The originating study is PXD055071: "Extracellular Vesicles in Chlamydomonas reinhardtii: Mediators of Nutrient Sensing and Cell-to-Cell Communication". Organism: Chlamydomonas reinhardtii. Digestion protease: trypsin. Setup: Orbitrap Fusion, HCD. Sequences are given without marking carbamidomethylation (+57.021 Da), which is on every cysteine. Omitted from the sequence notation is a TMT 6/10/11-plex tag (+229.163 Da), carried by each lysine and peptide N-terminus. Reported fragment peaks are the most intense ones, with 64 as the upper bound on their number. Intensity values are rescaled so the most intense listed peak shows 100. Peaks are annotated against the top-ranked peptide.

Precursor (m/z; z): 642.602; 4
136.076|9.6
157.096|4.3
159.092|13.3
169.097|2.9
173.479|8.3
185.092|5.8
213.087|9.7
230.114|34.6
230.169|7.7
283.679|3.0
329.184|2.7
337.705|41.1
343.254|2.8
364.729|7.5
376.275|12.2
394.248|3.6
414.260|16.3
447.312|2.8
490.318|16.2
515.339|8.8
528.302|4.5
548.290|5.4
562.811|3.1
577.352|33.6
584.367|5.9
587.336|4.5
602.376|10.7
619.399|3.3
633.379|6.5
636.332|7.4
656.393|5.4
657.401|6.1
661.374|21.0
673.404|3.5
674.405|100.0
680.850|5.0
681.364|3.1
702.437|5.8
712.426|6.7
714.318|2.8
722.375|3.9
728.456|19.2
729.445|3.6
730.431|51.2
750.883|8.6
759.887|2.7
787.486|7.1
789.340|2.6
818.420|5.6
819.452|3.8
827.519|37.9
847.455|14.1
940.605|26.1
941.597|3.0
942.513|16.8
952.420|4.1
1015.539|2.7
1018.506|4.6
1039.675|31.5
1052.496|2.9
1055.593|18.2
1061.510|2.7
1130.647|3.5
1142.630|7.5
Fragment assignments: y1 376.275, y2 490.318, y3 577.352, y4 674.405, y4^2 337.705, y5 787.486, y5^2 394.248, b1 343.254, b3 515.339, b4 602.376, b5 730.431, b7 942.513, b8 1055.593, b9 1142.630, y4-H2O 656.393, y17-NH3^2 1018.506, b4-H2O 584.367, b5-H2O 712.426, a5 702.437, internal PS-CO 157.096, internal PS 185.092, internal PD 213.087, internal ATG 230.114, imm. Y 136.076, whole tag 230.169
Leading candidate: LATSQPDLSM[+15.9949]ATGYVIPSNK, probability 99%
Modifications: oxidation on M10
Explained intensity: 58%
Backbone bonds with an ion: 12 of 19
Protein: Hydroxyproline-rich cell wall protein (CHLRE_16g693601v5, A0A2K3CSD6)
Residues: 59-78
Organism: Chlamydomonas reinhardtii
Neutral mass: 2566.379 Da
Order taken from the database: A2-T3, P6-D7, M10-V15